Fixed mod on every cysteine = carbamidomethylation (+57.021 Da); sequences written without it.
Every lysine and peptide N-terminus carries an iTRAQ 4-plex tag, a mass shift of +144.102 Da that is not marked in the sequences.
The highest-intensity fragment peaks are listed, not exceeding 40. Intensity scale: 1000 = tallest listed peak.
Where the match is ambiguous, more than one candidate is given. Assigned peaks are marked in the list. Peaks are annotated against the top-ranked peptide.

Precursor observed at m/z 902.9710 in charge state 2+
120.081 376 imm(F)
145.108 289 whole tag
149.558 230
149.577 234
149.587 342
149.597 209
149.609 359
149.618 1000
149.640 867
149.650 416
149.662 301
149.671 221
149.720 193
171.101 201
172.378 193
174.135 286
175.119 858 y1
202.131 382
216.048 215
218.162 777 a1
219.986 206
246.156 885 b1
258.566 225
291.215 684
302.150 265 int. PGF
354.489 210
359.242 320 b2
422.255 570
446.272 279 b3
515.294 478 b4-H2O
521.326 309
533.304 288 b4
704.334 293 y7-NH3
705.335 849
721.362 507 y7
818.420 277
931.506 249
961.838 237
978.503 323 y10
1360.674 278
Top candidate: TLSSFFGSLPGFSSAR
Estimated confidence: fairly high
Other candidates: none in contention
Calculated monoisotopic mass: 1803.9277 Da
Intensity explained: 38%
Bonds covered: 7 of 15
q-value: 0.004
Protein's organism: Mus musculus
Measured neutral mass: 1803.927 Da
Order not fixed by the main ion series: G7-L9, P10-A15

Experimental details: The sample under study is from Mus musculus. Conditions of this sample: material: sperm; itraq mix: Cmtm4 knockout and wild type. Digested with trypsin. Mass spectrometer: Q Exactive.